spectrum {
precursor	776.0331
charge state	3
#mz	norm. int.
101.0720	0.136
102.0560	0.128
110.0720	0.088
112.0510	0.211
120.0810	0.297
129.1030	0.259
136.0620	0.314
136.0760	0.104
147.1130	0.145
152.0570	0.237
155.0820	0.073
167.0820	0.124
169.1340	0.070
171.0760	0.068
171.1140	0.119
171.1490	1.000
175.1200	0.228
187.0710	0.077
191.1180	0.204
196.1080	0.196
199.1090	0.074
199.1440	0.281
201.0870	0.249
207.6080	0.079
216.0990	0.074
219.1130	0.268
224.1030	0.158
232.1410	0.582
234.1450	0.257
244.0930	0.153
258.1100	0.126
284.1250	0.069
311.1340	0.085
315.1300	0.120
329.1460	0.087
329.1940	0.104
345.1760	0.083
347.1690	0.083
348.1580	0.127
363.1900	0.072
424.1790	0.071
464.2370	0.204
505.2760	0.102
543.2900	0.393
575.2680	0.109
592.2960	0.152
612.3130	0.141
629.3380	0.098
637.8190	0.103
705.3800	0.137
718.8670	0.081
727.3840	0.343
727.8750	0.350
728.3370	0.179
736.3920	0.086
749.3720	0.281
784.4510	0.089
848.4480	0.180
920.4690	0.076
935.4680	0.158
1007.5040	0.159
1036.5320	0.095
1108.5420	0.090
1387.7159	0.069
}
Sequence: VVGGEAEQALS[+79.9663]PTSSQIQTESK (confidence 0.98)
Modified residues: phosphorylation on S11
Chemical formula: C93H157N26O41P
Mass error: +1.6 ppm
Taxon: Neurospora crassa
Observed mass: 2325.077 Da
Order not shown by the fragments: G3-P12, S15-Q16
What each peak is: {"y1": 147.11, "y2": 234.15, "y3": 363.19, "y4": 464.24, "y5": 592.30, "y6": 705.38, "y8": 920.47, "y9": 1007.50, "y10": 1108.54, "b2": 199.14, "y1-H2O": 129.10, "y3-H2O": 345.18, "y5-NH3": 575.27, "y12-H3PO4^2+": 637.82, "y13-H3PO4": 1387.72, "a2": 171.15, "int. GGE": 244.09, "int. GEA": 258.11, "int. AEQ-H2O": 311.13, "int. GGEA": 315.13, "int. AEQ": 329.15, "imm(Q)": 101.07, "imm(E)": 102.06}

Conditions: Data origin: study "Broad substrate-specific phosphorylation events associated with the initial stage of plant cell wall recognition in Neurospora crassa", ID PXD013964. Organism of origin: Neurospora crassa. Mycelia lysed, reduced, alkylated, trypsin digested, C18 desalted; 200 µg peptides enriched for phosphopeptides by Fe3+-NTA IMAC; label-free LC-MS/MS on Q Exactive (HF) for global and phospho-proteome. Sample conditions: strain: FGSC 2489; genotype: wild type; medium: Vogel's salts, pre-grown on 2% sucrose; treatment: cellobiose; dose: 0.5%; time: 2 minute; extract: IMAC phosphopeptide enrichment. The proteins underwent trypsin digestion.